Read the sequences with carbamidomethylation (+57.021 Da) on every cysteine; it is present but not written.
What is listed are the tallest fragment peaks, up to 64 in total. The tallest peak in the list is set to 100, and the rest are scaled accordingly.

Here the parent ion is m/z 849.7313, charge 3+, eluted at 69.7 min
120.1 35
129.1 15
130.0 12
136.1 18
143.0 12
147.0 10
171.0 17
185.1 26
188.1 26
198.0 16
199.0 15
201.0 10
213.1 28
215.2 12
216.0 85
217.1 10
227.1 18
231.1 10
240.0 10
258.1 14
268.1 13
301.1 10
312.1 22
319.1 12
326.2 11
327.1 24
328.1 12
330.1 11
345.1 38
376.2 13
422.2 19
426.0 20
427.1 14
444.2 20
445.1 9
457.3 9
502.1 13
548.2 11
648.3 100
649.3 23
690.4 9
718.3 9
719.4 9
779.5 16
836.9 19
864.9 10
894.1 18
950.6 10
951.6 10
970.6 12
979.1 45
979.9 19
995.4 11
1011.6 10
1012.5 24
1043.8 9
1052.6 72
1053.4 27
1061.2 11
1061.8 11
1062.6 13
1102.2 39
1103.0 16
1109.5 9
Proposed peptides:
  NTEVFGNIDFYHDFSIPEFQK - 0.99
Mass error: -1.3 ppm
Intensity explained: 52%
Bond coverage: 11 of 20
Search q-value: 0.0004
Source protein: Midasin (MDN1, Q12019)
Residues: 3273-3293
Species: Saccharomyces cerevisiae
Measured neutral mass: 2546.172 Da
Identified fragments:
120.1 F immonium
129.1 y1-H2O
136.1 Y immonium
147.0 y1
188.1 a2
216.0 b2
258.1 y2-NH3
327.1 b3-H2O
345.1 b3
422.2 y3
444.2 b4
648.3 y5 or b6
719.4 b12 2+
779.5 y12 2+
836.9 y13 2+
894.1 b15 2+
950.6 y15 2+ or b16 2+
979.1 y16 2+
995.4 y8
1052.6 y17 2+
1102.2 y18 2+

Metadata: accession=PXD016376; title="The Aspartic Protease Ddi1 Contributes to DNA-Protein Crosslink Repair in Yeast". Sample organism: Saccharomyces cerevisiae. Chromatin pellets in 8 M urea, reduced/alkylated, Benzonase plus LysC then trypsin digestion, C18 desalting; 50 cm C18 nano-LC (nLC1000) on Orbitrap Fusion, HCD/EThcD fragmentation, ion-trap MS/MS, SILAC quantification. Experimental condition: material: chromatin fraction. Digested with trypsin. MS2 spectra: HCD, acquired on Orbitrap Fusion. Expect fragment mass errors of up to 0.5 m/z.